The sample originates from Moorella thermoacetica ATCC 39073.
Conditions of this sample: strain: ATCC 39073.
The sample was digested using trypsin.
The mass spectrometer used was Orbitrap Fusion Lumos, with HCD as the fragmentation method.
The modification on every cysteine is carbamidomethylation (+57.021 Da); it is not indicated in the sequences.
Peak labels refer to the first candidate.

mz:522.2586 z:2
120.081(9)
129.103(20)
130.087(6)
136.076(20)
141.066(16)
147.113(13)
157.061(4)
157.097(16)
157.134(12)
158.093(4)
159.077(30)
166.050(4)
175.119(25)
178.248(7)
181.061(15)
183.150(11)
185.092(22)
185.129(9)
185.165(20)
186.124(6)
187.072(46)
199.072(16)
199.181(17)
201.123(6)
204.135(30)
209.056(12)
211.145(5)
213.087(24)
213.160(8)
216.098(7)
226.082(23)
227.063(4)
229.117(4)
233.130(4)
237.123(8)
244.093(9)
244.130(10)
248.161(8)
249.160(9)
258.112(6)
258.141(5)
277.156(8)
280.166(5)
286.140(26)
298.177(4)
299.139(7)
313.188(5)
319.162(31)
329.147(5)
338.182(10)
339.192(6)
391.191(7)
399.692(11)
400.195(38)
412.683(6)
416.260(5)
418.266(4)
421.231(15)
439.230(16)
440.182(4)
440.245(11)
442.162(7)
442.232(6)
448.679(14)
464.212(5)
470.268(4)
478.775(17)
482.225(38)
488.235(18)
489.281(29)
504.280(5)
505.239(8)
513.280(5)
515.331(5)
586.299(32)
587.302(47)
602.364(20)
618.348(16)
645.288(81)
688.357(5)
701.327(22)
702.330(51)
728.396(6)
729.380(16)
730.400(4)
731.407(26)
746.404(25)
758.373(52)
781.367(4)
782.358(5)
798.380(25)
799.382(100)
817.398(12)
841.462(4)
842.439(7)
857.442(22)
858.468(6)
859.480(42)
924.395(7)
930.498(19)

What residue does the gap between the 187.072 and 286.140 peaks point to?
The match is valine (V): gap 99.068, residue mass 99.068.

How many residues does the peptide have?
Number of residues: 9.

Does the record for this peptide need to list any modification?
Negative.

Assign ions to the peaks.
- 147.113: y1+ +K
- 204.135: y2+ +G
- 319.162: y3+ +D
- 482.225: y4+ +Y
- 645.288: y5+ +Y
- 758.373: y6+ +I
- 857.442: y7+ +V
- 187.072: b2+ +GE
- 286.140: b3+ +V
- 129.103: y1-H2O+
- 130.087: y1-NH3+
- 186.124: y2-H2O+
- 464.212: y4-H2O+
- 159.077: a2+
- 442.162: YYD internal
- 136.076: imm. Y

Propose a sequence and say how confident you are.
GEVIYYDGK
ID confidence: 0.99
Looks chimeric with: IAQEIGLGSR (2+, m/z 522.30): y1+ 175.119, b2+ 185.129, b3+ 313.188, b4+ 442.232, y5+ 489.281, y6+ 602.364, y7+ 731.407, y9+ 930.498